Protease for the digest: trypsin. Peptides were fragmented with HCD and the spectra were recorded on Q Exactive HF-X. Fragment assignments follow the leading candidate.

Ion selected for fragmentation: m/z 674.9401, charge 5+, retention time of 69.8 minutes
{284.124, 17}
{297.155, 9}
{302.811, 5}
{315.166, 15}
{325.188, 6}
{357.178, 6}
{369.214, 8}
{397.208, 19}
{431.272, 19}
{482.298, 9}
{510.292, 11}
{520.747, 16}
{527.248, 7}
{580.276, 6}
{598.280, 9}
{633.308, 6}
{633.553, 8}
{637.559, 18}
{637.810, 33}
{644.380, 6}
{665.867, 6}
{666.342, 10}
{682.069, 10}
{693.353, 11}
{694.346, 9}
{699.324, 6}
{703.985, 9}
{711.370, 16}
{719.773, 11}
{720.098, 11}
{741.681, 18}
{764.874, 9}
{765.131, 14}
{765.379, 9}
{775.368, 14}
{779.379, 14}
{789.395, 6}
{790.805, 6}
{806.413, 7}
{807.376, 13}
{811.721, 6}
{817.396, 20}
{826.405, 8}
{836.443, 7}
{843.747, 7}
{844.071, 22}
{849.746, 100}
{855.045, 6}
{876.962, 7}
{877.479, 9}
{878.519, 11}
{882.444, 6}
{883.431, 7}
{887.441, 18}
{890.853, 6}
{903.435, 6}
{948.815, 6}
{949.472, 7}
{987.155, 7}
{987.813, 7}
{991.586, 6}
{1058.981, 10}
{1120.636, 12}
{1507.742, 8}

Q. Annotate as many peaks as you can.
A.
y3 +QRK	431.272
y6 +NDD	775.368
y7 +Q	903.435
y8++ +H	520.747
y11++ +EID	699.324
y17+++	703.985
y18+++ +L	741.681
y19+++ +L	779.379
y20+++ +N	817.396
y21+++ +P	849.746
y22+++ +L	887.441
y24+++ +AL	948.815
y25+++ +D	987.155
b3 +NSL	315.166
b5 +PD	527.248
b6 +A	598.280
b7 +L	711.370
b3-H2O	297.155
b6-H2O	580.276
b7-H2O	693.353
b7-NH3	694.346
internal PDA	284.124
internal LPN	325.188
internal LPDA	397.208
internal PDALL	510.292

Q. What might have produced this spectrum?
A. NSLPDALLPNLLDRTPNEEIDHQNDDQRK, 99%

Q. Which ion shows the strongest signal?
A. The identity of the m/z 849.746 peak is y21+++: the last 21 residues (PNLLDRTPNEEIDHQNDDQRK), charge 3+.